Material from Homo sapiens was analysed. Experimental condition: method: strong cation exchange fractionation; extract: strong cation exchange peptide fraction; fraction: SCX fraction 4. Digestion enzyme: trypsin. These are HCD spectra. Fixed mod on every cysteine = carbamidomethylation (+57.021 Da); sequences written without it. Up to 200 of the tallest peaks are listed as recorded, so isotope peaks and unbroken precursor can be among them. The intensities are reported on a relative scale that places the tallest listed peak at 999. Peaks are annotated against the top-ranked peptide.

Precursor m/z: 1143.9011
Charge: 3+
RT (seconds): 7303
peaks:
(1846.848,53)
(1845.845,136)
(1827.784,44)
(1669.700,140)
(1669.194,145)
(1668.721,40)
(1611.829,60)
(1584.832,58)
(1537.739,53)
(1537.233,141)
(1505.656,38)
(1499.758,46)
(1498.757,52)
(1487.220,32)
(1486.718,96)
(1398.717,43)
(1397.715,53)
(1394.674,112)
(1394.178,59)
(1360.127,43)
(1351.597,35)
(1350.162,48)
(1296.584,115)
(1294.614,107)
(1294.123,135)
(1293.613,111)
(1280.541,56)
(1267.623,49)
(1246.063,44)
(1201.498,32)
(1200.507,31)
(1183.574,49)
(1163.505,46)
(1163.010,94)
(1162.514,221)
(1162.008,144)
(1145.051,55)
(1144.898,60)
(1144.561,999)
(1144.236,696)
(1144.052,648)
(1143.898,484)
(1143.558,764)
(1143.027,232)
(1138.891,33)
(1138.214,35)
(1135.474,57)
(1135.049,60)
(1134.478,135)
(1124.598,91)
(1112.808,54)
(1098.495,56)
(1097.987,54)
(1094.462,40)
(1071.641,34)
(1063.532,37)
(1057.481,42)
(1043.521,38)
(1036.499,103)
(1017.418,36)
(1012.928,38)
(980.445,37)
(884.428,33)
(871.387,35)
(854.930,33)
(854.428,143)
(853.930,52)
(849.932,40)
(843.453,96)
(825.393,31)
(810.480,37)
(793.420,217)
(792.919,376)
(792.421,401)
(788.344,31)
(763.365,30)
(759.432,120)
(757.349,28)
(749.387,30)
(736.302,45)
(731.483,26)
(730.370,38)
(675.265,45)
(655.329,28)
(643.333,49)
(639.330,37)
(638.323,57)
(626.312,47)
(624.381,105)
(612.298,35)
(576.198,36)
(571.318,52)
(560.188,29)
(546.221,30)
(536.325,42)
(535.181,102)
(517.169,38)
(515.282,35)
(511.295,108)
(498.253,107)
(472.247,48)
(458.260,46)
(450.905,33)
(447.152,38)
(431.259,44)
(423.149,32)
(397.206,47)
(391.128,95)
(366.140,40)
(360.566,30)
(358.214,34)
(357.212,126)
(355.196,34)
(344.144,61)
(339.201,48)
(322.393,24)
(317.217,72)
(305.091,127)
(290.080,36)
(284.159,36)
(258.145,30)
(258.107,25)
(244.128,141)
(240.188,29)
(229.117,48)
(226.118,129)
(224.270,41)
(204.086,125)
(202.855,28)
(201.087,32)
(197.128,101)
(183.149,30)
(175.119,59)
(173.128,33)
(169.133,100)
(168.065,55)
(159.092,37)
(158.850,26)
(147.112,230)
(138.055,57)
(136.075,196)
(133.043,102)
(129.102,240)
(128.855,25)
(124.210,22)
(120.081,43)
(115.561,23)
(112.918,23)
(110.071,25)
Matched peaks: [(147.112, "y1"), (317.217, "y3"), (431.259, "y4"), (759.432, "y7"), (1071.641, "y10"), (536.325, "y10^2+"), (792.421, "y15^2+"), (849.932, "y16^2+"), (1183.574, "y22^2+"), (1293.613, "y24^2+"), (1350.162, "y25^2+"), (244.128, "b2"), (357.212, "b3"), (458.260, "b4"), (515.282, "b5"), (258.145, "b5^2+"), (643.333, "b6"), (730.370, "b7"), (843.453, "b8"), (1063.532, "b10"), (1267.623, "b12"), (1845.845, "b17"), (129.102, "y1-H2O"), (226.118, "b2-H2O"), (339.201, "b3-H2O"), (498.253, "b5-NH3"), (626.312, "b6-NH3"), (1143.558, "p^3+"), (120.081, "immonium F"), (136.075, "immonium Y"), (358.214, "b3 iso1"), (792.919, "y15^2+ iso1"), (793.420, "y15^2+ iso2"), (1143.898, "p^3+ iso1"), (1144.236, "p^3+ iso2"), (1144.561, "p^3+ iso3"), (1294.123, "y24^2+ iso1"), (1294.614, "y24^2+ iso2"), (1846.848, "b17 iso1")]
Likeliest peptide: DKITGQSLGYGFVNYSDPNDADKAINTLNGLK isolated at M+1 (80%) or DKITGQSLGYGFVN(+0.98)YSDPNDADKAINTLNGLK (10%)
A deamidated peptide is hard to tell from a heavier isotope of the unmodified one.